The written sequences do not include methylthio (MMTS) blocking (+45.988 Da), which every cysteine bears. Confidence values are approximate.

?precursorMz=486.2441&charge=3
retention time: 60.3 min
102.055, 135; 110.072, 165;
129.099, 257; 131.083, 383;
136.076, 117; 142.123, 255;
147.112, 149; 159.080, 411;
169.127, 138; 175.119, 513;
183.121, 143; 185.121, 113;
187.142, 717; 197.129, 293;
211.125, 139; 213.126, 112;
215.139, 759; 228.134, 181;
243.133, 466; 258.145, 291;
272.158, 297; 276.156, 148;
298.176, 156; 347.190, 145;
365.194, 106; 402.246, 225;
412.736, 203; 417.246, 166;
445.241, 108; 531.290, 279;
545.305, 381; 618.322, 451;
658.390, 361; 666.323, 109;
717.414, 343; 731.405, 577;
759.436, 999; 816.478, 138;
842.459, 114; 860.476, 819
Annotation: y1 at 175.119; y3 at 402.246; y4 at 531.290; b2 at 228.134; b3 at 365.194; b6 at 666.323; imm(E) at 102.055; imm(H) at 110.072; imm(Y) at 136.076
Match: NIHVDSPYEINR (strong)
Modified residues: none | Chemical formula: C63H97N19O21 | Theoretical neutral mass: 1455.7106 Da | Precursor error: -0.1 ppm | Intensity explained: 15% | Bond coverage: 6 of 11 | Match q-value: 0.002 | Measured neutral mass: 1455.710 Da | Order taken from the database: N1-I2, V4-S6, P7-Y8, I10-N11

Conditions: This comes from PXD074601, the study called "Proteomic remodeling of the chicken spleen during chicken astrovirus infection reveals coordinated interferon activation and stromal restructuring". The sample under study is from Gallus gallus. Recorded for this sample: strain: specific-pathogen-free White Leghorn; material: spleen; time: 4 days post-infection. Proteins were proteolysed with trypsin. The instrument was Q Exactive.